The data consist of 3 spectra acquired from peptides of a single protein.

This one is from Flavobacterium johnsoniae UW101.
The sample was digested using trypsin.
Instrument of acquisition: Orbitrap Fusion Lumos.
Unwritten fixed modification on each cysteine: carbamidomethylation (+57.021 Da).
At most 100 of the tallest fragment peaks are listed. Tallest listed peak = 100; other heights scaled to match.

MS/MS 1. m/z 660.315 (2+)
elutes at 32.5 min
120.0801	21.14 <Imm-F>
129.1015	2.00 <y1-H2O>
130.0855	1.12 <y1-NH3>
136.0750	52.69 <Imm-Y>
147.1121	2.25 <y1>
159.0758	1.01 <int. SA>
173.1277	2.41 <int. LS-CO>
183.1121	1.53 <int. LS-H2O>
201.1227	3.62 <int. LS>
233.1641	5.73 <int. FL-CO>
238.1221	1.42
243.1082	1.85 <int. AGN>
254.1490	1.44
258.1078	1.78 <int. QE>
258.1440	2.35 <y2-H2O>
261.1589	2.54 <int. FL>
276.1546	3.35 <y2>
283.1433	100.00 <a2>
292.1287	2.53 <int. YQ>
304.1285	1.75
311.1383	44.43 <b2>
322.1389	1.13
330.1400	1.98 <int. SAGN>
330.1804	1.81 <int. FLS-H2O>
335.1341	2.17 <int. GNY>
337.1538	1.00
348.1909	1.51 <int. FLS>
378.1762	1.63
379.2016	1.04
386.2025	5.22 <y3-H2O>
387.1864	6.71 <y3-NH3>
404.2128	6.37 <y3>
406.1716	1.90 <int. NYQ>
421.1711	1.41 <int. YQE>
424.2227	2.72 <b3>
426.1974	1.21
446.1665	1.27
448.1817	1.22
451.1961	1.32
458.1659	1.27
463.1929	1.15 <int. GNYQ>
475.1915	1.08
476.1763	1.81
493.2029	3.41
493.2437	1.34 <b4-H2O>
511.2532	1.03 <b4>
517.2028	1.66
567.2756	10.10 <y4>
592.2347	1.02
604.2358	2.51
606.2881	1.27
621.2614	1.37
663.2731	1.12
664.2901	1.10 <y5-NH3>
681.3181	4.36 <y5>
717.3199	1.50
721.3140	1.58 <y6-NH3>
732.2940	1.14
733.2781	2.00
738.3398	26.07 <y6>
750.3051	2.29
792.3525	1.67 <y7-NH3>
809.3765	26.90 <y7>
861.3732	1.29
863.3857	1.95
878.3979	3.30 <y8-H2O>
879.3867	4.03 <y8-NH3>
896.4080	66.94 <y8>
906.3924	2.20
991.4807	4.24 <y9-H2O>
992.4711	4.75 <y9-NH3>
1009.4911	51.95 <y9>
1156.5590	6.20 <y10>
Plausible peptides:
  YFLSAGNYQEK (very high, 99%)

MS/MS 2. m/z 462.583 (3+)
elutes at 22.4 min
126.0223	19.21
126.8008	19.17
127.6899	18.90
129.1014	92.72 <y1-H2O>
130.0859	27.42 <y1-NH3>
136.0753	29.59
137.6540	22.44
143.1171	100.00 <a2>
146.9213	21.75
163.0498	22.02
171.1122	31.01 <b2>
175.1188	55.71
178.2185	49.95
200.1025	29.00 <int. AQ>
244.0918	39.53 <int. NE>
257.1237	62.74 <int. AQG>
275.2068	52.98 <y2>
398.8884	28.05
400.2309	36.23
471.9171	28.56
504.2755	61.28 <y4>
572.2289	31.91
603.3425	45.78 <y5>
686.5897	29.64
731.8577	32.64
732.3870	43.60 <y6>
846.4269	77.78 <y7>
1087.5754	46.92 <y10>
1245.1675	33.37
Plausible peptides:
  VAQGALNEVNDKK (very high, 99%)

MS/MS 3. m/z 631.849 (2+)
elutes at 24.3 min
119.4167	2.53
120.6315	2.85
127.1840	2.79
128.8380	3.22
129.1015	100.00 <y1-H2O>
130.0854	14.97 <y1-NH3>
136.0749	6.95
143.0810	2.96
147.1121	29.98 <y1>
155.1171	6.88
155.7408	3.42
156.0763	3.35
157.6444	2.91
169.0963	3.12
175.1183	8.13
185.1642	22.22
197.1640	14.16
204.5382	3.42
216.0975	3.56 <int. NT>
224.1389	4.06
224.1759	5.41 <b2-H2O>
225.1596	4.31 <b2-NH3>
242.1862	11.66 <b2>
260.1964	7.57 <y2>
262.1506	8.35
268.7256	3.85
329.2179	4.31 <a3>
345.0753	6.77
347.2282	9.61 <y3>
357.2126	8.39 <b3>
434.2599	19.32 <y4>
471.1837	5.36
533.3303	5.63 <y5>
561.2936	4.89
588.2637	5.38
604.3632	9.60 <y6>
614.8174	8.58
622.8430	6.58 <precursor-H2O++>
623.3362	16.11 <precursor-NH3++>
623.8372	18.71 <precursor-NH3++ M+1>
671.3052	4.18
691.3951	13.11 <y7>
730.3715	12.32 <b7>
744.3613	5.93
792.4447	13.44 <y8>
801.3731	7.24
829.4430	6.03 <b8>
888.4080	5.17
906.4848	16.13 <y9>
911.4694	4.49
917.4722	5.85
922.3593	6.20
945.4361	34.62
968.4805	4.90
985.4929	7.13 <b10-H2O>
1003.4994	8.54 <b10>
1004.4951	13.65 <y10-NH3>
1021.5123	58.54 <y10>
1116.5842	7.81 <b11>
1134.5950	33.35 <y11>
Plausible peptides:
  KIDNTSAVSSLK (very high, 99%)

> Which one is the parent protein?
SusC-like TonB-dependent receptor (Fjoh_3525, A5FE36).

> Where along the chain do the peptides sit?
KIDNTSAVSSLK (113-124), YFLSAGNYQEK (305-315), VAQGALNEVNDKK (823-835).

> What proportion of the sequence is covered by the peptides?
In residues: 36 of 1000, or 4%.